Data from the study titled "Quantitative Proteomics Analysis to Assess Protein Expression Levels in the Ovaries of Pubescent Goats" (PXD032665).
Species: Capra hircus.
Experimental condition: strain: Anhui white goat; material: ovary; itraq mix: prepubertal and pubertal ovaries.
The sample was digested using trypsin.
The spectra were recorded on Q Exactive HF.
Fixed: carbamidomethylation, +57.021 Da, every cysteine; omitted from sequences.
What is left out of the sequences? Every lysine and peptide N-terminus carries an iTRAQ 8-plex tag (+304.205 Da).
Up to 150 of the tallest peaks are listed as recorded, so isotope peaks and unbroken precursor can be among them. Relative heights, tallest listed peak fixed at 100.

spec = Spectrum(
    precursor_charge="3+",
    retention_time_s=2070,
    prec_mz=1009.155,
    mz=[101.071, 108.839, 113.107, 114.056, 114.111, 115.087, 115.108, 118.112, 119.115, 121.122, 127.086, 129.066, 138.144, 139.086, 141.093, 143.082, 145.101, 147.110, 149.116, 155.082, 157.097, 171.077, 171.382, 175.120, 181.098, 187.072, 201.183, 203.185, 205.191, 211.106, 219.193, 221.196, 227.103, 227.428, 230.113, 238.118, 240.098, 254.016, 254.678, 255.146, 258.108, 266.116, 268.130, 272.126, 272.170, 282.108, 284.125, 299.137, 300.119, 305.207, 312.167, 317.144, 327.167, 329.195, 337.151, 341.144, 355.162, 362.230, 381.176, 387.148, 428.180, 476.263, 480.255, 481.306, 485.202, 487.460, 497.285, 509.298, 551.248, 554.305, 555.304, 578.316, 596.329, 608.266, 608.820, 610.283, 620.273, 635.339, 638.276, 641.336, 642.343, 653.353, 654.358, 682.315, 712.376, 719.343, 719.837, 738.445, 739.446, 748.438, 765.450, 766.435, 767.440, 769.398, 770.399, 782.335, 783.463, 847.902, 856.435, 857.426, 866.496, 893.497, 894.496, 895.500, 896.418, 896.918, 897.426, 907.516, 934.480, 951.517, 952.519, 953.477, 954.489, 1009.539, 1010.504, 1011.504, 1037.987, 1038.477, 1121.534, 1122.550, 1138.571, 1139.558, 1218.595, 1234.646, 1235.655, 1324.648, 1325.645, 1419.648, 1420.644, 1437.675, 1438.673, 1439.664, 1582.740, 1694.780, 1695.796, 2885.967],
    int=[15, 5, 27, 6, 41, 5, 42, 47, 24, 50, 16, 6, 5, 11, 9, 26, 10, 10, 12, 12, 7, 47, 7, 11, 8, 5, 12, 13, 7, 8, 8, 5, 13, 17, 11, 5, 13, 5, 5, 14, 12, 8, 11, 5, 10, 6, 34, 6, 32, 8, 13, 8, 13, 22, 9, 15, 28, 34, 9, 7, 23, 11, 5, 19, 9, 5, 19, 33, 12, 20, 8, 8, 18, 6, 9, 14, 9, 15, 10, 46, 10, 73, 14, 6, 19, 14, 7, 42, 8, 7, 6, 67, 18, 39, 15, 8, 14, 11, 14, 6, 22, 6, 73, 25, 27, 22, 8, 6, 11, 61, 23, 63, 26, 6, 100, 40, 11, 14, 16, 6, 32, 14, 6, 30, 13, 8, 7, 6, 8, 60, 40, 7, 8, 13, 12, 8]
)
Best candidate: GFSGLQGP(+15.99)P(+15.99)GPP(+15.99)GSP(+15.99)GEQGPSGASGPAGPR (0.75)
Interpreted peaks: 894.496 -> b6; 653.353 -> b4; 766.435 -> b5; 953.477 -> y11; 951.517 -> b7; 1437.675 -> y16; 121.122 -> tag reporter; 171.077 -> GP(+15.99) internal; 118.112 -> tag reporter; 641.336 -> y7; 738.445 -> a5; 115.108 -> tag reporter; 114.111 -> tag reporter; 1438.673 -> y16 isotope; 769.398 -> y9; 362.230 -> b1; 284.125 -> GP(+15.99)P(+15.99) internal; 509.298 -> b2; 1138.571 -> y13; 300.119 -> P(+15.99)GE internal; 1234.646 -> b10; 355.162 -> PP(+15.99)GS internal; 896.418 -> y20++; 113.107 -> tag reporter; 143.082 -> GP(+15.99)-CO internal; 895.500 -> b6 isotope; 119.115 -> tag reporter; 428.180 -> P(+15.99)GEQ internal; 952.519 -> b7 isotope; 329.195 -> y3; 896.918 -> y20++ isotope; 554.305 -> y6; 497.285 -> y5; 712.376 -> y8; 481.306 -> a2; 596.329 -> b3; 767.440 -> b5 isotope; 1121.534 -> y13-NH3; 127.086 -> GP-CO internal; 101.071 -> Imm-Q; 635.339 -> b4-H2O; 341.144 -> GP(+15.99)P(+15.99)G internal; 770.399 -> y9 isotope; 856.435 -> y10; 719.343 -> y16++; 255.146 -> y2-NH3; 654.358 -> b4 isotope; 227.103 -> P(+15.99)P(+15.99) internal; 1694.780 -> y19; 1235.655 -> b10 isotope; 240.098 -> EQ-H2O internal; 312.167 -> y3-NH3; 1695.796 -> y19 isotope; 155.082 -> GP internal; 258.108 -> EQ internal; 551.248 -> P(+15.99)P(+15.99)GPP(+15.99)G internal; 268.130 -> P(+15.99)GP internal; 934.480 -> b7-NH3; 847.902 -> y19++; 175.120 -> y1; 230.113 -> EQ-CO internal; 1037.987 -> y23++; 272.170 -> y2; 642.343 -> y7 isotope; 381.176 -> P(+15.99)P(+15.99)GP internal; 485.202 -> P(+15.99)GEQG internal; 578.316 -> b3-H2O; 739.446 -> a5 isotope; 897.426 -> y20++ 2nd isotope; 1324.648 -> y15; 211.106 -> PP(+15.99) internal; 1420.644 -> y16-NH3; 555.304 -> y6 isotope; 1439.664 -> y16 2nd isotope; 1325.645 -> y15 isotope; 748.438 -> b5-H2O; 129.066 -> GA internal; 1419.648 -> y16-H2O; 282.108 -> P(+15.99)GE-H2O internal; 299.137 -> QGP(+15.99) internal; 187.072 -> GE internal; 480.255 -> y5-NH3